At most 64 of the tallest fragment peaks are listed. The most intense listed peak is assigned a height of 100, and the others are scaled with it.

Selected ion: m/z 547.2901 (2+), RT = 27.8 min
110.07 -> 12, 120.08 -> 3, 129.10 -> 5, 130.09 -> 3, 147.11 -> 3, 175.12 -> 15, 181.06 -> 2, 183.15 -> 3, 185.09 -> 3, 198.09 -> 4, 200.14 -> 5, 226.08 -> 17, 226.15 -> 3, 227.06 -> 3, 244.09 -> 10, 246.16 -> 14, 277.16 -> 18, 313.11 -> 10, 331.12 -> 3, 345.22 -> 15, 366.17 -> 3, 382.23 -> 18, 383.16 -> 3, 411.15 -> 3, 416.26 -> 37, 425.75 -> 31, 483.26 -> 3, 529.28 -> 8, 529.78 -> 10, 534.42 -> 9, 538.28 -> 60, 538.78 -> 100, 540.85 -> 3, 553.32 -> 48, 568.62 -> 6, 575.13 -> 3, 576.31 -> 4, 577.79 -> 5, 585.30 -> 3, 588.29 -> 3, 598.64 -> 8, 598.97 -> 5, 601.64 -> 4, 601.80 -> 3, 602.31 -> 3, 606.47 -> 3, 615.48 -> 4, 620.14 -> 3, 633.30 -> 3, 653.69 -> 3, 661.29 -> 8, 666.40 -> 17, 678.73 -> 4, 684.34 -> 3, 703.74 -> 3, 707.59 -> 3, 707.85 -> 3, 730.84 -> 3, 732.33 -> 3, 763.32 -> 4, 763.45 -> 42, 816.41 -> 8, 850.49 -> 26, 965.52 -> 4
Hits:
1) QDSPLHAVAR, 99%
Elemental formula: C46H76N16O15; Monoisotopic mass: 1092.5676 Da; Error: -1.8 ppm; Share of listed intensity explained: 77%; Bond coverage: 9 of 9; Neutral mass: 1092.566 Da; Residues the ladder does not order: none
Annotated peaks: 538.78 is parent-NH3²⁺, 538.28 is parent-H2O²⁺, 553.32 is y5, 763.45 is y7, 416.26 is y4, 425.75 is y8²⁺, 850.49 is y8, 382.23 is y7²⁺, 277.16 is y5²⁺, 226.08 is b2-H2O, 666.40 is y6, 345.22 is y3, 175.12 is y1, 246.16 is y2, 110.07 is H immonium, 313.11 is b3-H2O, 244.09 is b2, 661.29 is b6-NH3, 965.52 is y9, 411.15 is b4-NH3, 227.06 is b2-NH3, 483.26 is y9²⁺, 366.17 is b7-H2O²⁺, 732.33 is b7-NH3, 331.12 is b3, 185.09 is SP internal

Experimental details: Sample from Homo sapiens. Fragmentation by HCD.